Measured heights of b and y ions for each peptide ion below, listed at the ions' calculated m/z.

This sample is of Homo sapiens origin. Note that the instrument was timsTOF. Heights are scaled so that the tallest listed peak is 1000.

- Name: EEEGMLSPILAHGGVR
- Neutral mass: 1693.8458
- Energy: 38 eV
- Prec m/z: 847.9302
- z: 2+
388.2303 399 "y4"
445.1565 277 "b4"
525.2892 225 "y5"
576.1970 584 "b5"
596.3263 815 "y6"
689.2811 1000 "b6"
709.4104 630 "y7"
776.3131 509 "b7"
822.4944 405 "y8"
919.5472 341 "y9"
986.4500 197 "b9"
1006.5792 520 "y10"
1099.5339 324 "b10"
1119.6633 145 "y11"
1250.7037 515 "y12"
1307.7252 254 "y13"

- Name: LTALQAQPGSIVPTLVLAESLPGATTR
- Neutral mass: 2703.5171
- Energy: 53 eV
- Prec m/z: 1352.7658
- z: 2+
399.2602 500 "b4"
527.3188 942 "b5"
598.3559 596 "b6"
602.3256 827 "y6"
715.4097 548 "y7"
726.4145 1000 "b7"
802.4418 885 "y8"
880.4887 644 "b9"
931.4843 336 "y9"
1002.5214 548 "y10"
1080.6047 740 "b11"
1115.6055 433 "y11"
1179.6732 865 "b12"

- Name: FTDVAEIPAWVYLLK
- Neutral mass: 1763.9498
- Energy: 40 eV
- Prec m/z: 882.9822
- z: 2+
249.1234 201 "b2"
260.1969 190 "y2"
364.1503 796 "b3"
373.2809 159 "y3"
463.2187 422 "b4"
534.2559 762 "b5"
536.3442 453 "y4"
635.4127 275 "y5"
663.2985 433 "b6"
776.3825 227 "b7"
821.4920 145 "y6"
873.4352 249 "b8"
892.5291 145 "y7"
989.5818 1000 "y8"
1102.6659 309 "y9"
1130.5516 125 "b10"
1231.7085 428 "y10"
1302.7456 215 "y11"
1392.6835 110 "b12"
1401.8141 142 "y12"
1505.7675 292 "b13"
1516.8409 116 "y13"

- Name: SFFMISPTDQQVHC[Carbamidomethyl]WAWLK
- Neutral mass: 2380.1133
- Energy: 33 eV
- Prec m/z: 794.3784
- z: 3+
235.1077 268 "b2"
382.1761 639 "b3"
500.7447 312 "y7++"
513.2166 596 "b4"
614.3082 169 "y9++"
626.3007 421 "b5"
678.3375 639 "y10++"
703.3926 372 "y5"
713.3327 524 "b6"
735.8510 524 "y11++"
834.9012 399 "y13++"
878.4172 1000 "y14++"
911.4332 339 "b8"
934.9592 301 "y15++"
968.4294 290 "b16++"
1000.4795 683 "y16++"
1000.4822 776 "y7"
1074.0137 634 "y17++"
1147.5479 268 "y18++"

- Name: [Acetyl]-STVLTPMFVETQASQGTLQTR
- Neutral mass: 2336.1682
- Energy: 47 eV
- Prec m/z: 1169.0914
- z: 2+
231.0975 615 "b2"
330.1660 1000 "b3"
404.2252 677 "y3"
443.2500 423 "b4"
517.3093 700 "y4"
544.2977 692 "b5"
618.3569 461 "y5"
675.3784 292 "y6"
803.4370 392 "y7"
890.4690 615 "y8"
919.4594 369 "b8"
961.5062 285 "y9"
1018.5278 208 "b9"
1089.5647 346 "y10"
1147.5704 446 "b10"
1190.6124 362 "y11"
1319.6550 246 "y12"
1418.7234 562 "y13"
1447.7137 377 "b13"
1565.7919 369 "y14"

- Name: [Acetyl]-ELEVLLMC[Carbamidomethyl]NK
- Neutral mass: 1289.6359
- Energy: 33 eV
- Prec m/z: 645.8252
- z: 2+
285.1445 606 "b2"
414.1871 563 "b3"
421.1864 291 "y3"
513.2555 273 "b4"
552.2269 418 "y4"
626.3396 412 "b5"
665.3109 1000 "y5"
778.3950 648 "y6"
877.4634 406 "y7"
1006.5060 321 "y8"
1119.5901 291 "y9"

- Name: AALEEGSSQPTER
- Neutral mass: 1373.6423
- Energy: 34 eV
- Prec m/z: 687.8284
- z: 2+
256.1656 742 "b3"
385.2082 470 "b4"
405.2092 1000 "y3"
502.2620 924 "y4"
514.2507 273 "b5"
571.2722 583 "b6"
630.3206 917 "y5"
717.3526 568 "y6"
804.3846 439 "y7"
861.4061 689 "y8"
873.3948 689 "b9"
990.4487 364 "y9"
1119.4913 841 "y10"
1200.5378 409 "b12"
1232.5753 432 "y11"

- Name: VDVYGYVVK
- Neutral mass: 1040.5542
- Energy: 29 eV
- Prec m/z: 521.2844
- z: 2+
314.1711 141 "b3"
345.2496 211 "y3"
477.2344 150 "b4"
508.3130 270 "y4"
534.2559 91 "b5"
565.3344 516 "y5"
697.3192 136 "b6"
728.3978 840 "y6"
796.3876 67 "b7"
827.4662 1000 "y7"
942.4931 278 "y8"

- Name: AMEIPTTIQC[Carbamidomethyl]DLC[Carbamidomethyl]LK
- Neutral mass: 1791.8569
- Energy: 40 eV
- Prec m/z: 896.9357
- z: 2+
203.0849 397 "b2"
332.1275 1000 "b3"
420.2275 422 "y3"
445.2115 412 "b4"
648.3385 337 "y5"
808.3692 166 "y6"
857.4437 407 "b8"
936.4277 477 "y7"
1049.5118 699 "y8"
1150.5594 708 "y9"
1251.6072 347 "y10"
1348.6599 357 "y11"
1373.6439 317 "b12"
1533.6746 201 "b13"

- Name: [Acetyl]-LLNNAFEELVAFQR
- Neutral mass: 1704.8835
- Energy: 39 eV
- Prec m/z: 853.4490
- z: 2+
269.1860 235 "b2"
303.1775 298 "y2"
383.2289 401 "b3"
450.2459 361 "y3"
497.2718 344 "b4"
521.2831 854 "y4"
568.3090 1000 "b5"
620.3515 464 "y5"
715.3774 219 "b6"
733.4355 629 "y6"
844.4199 255 "b7"
862.4781 285 "y7"
973.4625 199 "b8"
991.5208 205 "y8"
1086.5466 176 "b9"
1138.5891 487 "y9"
1185.6150 205 "b10"
1209.6262 182 "y10"
1256.6521 119 "b11"
1323.6692 195 "y11"
1403.7206 146 "b12"
1437.7122 394 "y12"

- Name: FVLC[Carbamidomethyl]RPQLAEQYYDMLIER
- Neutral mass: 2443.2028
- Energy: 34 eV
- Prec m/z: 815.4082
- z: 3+
247.1441 473 "b2"
304.1616 269 "y2"
360.2282 220 "b3"
387.2100 247 "b6++"
417.2456 237 "y3"
451.2393 1000 "b7++"
470.2339 473 "y7++"
507.7813 285 "b8++"
530.3297 489 "y4"
543.2999 742 "b9++"
551.7655 667 "y8++"
607.8212 521 "b10++"
615.7948 425 "y9++"
661.3702 554 "y5"
671.8505 758 "b11++"
676.3599 323 "b5"
680.3161 521 "y10++"
753.3821 866 "b12++"
772.3767 382 "y12++"
773.4127 306 "b6"
776.3971 194 "y6"
834.9138 177 "b13++"
884.9324 393 "y14++"
901.4713 269 "b7"
939.4604 747 "y7"
962.9829 548 "y15++"
1014.4895 317 "b16++"
1014.5554 269 "b8"
1042.9983 258 "y16++"
1071.0315 538 "b17++"
1085.5924 382 "b9"
1099.5403 769 "y17++"
1102.5238 312 "y8"
1149.0745 903 "y18++"
1214.6350 226 "b10"
1230.5824 194 "y9"
1342.6936 306 "b11"
1505.7570 215 "b12"